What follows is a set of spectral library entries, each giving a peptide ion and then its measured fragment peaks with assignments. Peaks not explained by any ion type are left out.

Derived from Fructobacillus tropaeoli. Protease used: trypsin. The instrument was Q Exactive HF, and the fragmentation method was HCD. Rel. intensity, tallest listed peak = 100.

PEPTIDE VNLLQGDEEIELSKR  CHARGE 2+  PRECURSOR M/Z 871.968
72.081[42] (imm. V), 84.045[6] (imm. E-H2O), 84.081[7] (imm. K-NH3), 86.097[52] (imm. L/I), 101.071[9] (imm. Q), 175.119[11] (y1+), 186.087[3] (int. QG), 186.124[3] (a2+), 197.093[6] (b2-NH3+), 199.180[5] (int. LL-CO)
200.140[4] (int. NL-CO), 214.118[100] (b2+), 227.175[5] (int. LL), 228.135[8] (int. NL), 242.150[5] (int. LQ), 299.211[5] (a3+), 327.203[72] (b3+), 341.217[7] (int. NLL), 390.246[11] (y3+), 412.291[6] (a4+)
440.287[8] (b4+), 503.330[6] (y4+), 632.370[4] (y5+)
P(correct): 0.99

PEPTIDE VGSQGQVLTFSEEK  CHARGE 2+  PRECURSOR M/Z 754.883
60.045[17] (imm. S), 72.081[100] (imm. V), 84.045[10] (imm. E-H2O), 86.097[11] (imm. L/I), 101.071[54] (imm. Q), 102.055[5] (imm. E), 120.081[9] (imm. F), 127.052[5] (int. GS-H2O), 129.102[22] (a2+), 130.086[8] (y1-NH3+)
145.060[10] (int. GS), 147.113[22] (y1+), 157.097[44] (b2+), 186.088[7] (int. QG), 198.087[13] (int. SQ-H2O), 216.098[33] (int. SQ), 217.080[4] (int. SE), 226.118[7] (b3-H2O+), 244.129[15] (b3+), 255.108[16] (int. GSQ-H2O)
258.145[17] (y2-H2O+), 273.121[15] (int. GSQ), 276.156[27] (y2+), 285.155[7] (int. GQV), 314.144[10] (int. QGQ), 354.178[16] (b4-H2O+), 372.188[9] (b4+), 387.188[12] (y3-H2O+), 405.197[9] (y3+), 411.197[5] (b5-H2O+)
429.208[6] (b5+), 492.231[36] (y4+), 557.264[5] (b6+), 639.299[24] (y5+), 740.345[25] (y6+), 853.432[12] (y7+)
P(correct): 0.99

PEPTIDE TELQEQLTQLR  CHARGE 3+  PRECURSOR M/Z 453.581
74.061[28] (a1+), 84.045[42] (imm. E-H2O), 86.097[100] (imm. L/I), 101.071[16] (imm. Q), 102.055[14] (imm. E), 175.119[13] (y1+), 203.103[17] (a2+), 213.086[3] (b2-H2O+), 231.097[21] (b2+), 271.176[3] (y2-NH3+)
288.203[7] (y2+), 344.181[6] (b3+), 353.180[3] (int. ELQ-H2O), 371.191[3] (int. ELQ), 399.237[3] (y3-NH3+), 416.261[12] (y3+), 472.237[4] (b4+), 517.309[26] (y4+), 601.281[3] (b5+), 630.394[10] (y5+)
P(correct): 0.99